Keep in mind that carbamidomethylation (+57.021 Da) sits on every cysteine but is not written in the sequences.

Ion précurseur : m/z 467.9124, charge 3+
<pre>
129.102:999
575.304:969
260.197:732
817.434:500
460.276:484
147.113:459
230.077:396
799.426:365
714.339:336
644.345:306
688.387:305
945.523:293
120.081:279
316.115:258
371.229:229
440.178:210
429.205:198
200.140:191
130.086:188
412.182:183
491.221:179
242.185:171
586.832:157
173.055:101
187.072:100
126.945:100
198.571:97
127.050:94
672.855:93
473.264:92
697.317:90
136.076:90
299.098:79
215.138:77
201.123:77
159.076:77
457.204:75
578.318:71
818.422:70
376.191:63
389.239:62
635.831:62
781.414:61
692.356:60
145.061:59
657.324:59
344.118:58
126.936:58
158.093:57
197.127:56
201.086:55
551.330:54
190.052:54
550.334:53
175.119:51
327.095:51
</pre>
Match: GGDNIKEIDAELK
How sure: confident, 99%
Error: +0.5 ppm
Backbone bonds with an ion: 12 of 12
Specificity: one end was not made by the enzyme
Fragment annotation: y1 = 147.113, y2 = 260.197, y3 = 389.239, y4 = 460.276, y5 = 575.304, y6 = 688.387, y7 = 817.434, y8 = 945.523, y8^2 = 473.264, y10^2 = 586.832, y11^2 = 644.345, y12^2 = 672.855, b3 = 230.077, b4 = 344.118, b5 = 457.204, b7 = 714.339, y1-H2O = 129.102, y1-NH3 = 130.086, y2-H2O = 242.185, y3-H2O = 371.229, y7-H2O = 799.426, y10-NH3^2 = 578.318, y11-NH3^2 = 635.831, b4-NH3 = 327.095, b5-NH3 = 440.178, b7-NH3 = 697.317, int. GD-CO = 145.061, int. DA-CO = 159.076, int. GD = 173.055, int. DA = 187.072, int. AE = 201.086, int. DAE = 316.115

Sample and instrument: The digesting enzyme was trypsin. Fragmentation technique: HCD.